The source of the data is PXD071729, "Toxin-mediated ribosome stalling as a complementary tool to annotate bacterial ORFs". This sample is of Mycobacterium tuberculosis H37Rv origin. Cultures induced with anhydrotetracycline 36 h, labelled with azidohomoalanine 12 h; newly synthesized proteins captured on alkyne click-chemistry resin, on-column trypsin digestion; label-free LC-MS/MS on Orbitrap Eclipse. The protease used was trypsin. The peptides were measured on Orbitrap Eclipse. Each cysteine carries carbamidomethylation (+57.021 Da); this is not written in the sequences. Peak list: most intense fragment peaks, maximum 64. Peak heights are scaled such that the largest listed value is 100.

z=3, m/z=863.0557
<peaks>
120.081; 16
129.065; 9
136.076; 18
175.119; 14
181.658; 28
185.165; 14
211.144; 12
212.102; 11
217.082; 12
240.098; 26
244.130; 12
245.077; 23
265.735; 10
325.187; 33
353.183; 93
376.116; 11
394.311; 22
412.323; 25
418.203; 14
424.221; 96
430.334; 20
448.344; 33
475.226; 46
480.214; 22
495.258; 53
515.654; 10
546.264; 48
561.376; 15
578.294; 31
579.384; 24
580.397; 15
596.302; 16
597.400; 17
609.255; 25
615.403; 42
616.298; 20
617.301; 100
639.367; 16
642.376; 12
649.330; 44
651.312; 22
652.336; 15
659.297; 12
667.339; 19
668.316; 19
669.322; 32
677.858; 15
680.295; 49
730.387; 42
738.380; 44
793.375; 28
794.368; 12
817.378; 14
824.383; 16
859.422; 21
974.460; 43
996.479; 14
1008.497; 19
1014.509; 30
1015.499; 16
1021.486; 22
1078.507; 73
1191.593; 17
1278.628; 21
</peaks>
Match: LVDYDFTAAMEDELDEIAAGNER
Assignment confidence: probable
PTMs: none
Theoretical neutral mass: 2586.1432 Da
Cleavages seen: 9 of 22
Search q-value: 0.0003
From protein: DNA topoisomerase 1 (topA, P9WG49)
Protein's organism: Mycobacterium tuberculosis
Observed mass: 2586.145 Da
Order taken from the database: L1-A9, M10-L14, N21-E22
What each peak is: 120.081: imm. F, 136.076: imm. Y, 175.119: y(1), 185.165: a(2), 244.130: int TAA, 376.116: int MED, 418.203: y(3), 475.226: y(4), 546.264: y(5), 617.301: y(6), 730.387: y(7), 859.422: y(8), 974.460: y(9), 996.479: b(9)